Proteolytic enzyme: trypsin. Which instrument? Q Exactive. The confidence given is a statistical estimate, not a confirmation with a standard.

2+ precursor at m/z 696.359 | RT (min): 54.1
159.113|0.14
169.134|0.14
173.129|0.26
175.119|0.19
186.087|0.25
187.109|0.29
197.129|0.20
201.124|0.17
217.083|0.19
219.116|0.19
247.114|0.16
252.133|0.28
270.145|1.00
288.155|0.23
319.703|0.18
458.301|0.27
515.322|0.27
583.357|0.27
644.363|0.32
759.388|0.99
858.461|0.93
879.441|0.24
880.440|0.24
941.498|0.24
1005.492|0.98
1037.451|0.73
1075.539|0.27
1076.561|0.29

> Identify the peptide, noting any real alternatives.
VSTVM[Oxidation]VDEGPTLK (very strong, 99%)

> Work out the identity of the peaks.
* 458.301 = y4
* 515.322 = y5
* 644.363 = y6
* 759.388 = y7
* 858.461 = y8
* 1005.492 = y9
* 187.109 = b2
* 288.155 = b3
* 941.498 = y9-CH4SO
* 270.145 = b3-H2O
* 159.113 = a2
* 173.129 = int. TV-CO
* 201.124 = int. TV
* 219.116 = int. VM[Oxidation]-CO
* 247.114 = int. VM[Oxidation]

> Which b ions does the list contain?
b2 and b3.

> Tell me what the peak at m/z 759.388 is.
The peak at m/z 759.388 belongs to y7, i.e. the last 7 residues (DEGPTLK), charge 1+.

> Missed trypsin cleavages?
Count: 0.